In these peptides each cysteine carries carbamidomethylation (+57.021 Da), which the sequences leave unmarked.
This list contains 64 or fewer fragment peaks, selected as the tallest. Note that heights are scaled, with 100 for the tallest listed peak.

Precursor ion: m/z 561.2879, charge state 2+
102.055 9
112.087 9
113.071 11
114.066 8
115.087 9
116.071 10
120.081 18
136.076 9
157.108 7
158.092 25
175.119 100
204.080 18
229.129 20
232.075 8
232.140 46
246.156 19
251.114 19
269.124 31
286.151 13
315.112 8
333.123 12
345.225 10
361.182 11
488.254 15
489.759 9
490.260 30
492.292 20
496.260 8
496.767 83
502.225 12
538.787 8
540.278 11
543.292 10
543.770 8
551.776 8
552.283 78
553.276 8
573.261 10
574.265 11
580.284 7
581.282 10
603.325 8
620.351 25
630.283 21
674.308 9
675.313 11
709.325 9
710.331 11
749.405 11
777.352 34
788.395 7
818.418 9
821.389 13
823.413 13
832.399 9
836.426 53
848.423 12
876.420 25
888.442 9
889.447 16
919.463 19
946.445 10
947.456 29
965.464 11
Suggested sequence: ERSEQFVAR
Confidence: 0.99
Other candidates: n/a
Modifications: none; Monoisotopic mass: 1120.5625 Da; Intensity explained: 61%; Bond coverage: 7 of 8; Neutral mass: 1120.561 Da
Peaks accounted for:
175.119,y1
496.767,y8^2
552.283,prec-H2O^2
836.426,y7
777.352,b6
269.124,b2-NH3
947.456,b8
158.092,y1-NH3
620.351,y5
876.420,b7
630.283,b5
492.292,y4
229.129,y2-NH3
246.156,y2
919.463,a8
120.081,imm(F)
488.254,y8-NH3^2
286.151,b2
502.225,b4
848.423,a7
345.225,y3
112.087,imm(R-NH3)
818.418,y7-H2O
102.055,a1
603.325,y5-NH3
157.108,y1-H2O

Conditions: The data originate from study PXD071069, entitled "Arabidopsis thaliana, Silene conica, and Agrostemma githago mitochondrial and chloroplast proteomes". Experimental condition: organism: Arabidopsis thaliana; strain: Col-0; material: purified chloroplasts from rosette leaves; time: about 9 weeks after sowing; medium: potting mix, short day (10 h light); extract: PreOmics iST lysis, S-trap tryptic digest. The protease used was trypsin. Instrument: Q Exactive HF; fragmentation: HCD.